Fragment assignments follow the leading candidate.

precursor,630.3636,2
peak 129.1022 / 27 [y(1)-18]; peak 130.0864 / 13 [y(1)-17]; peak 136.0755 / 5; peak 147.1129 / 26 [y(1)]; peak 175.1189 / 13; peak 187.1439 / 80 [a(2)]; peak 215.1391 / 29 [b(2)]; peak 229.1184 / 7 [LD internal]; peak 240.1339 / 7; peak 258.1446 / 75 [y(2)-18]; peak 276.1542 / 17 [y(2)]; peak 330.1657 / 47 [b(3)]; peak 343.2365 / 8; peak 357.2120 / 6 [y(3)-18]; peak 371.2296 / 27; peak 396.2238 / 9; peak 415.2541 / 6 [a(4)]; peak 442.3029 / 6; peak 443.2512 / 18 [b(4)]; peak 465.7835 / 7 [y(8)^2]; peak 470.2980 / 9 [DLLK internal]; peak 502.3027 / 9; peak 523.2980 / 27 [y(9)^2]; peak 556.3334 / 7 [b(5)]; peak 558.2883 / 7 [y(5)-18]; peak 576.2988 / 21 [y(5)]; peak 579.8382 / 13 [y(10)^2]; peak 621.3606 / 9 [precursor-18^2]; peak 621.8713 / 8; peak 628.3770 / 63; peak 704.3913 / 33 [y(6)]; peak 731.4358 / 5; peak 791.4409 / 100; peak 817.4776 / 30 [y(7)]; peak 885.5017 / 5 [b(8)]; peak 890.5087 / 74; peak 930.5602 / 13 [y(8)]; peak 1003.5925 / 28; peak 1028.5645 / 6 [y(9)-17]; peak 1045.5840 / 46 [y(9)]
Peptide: TLDLLKNSVEK [confident]
Chemical formula: C55H98N14O19; Theoretical neutral mass: 1258.7133 Da; Mass error: -0.5 ppm; Share of listed intensity explained: 62%; Neutral mass: 1258.713 Da; Residues whose order the peaks leave open: N7-S8

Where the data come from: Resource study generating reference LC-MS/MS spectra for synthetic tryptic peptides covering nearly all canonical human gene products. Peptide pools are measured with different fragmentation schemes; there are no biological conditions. Experimental condition: run type: standard. Fragmentation method: HCD. Origin: chemical peptide synthesis.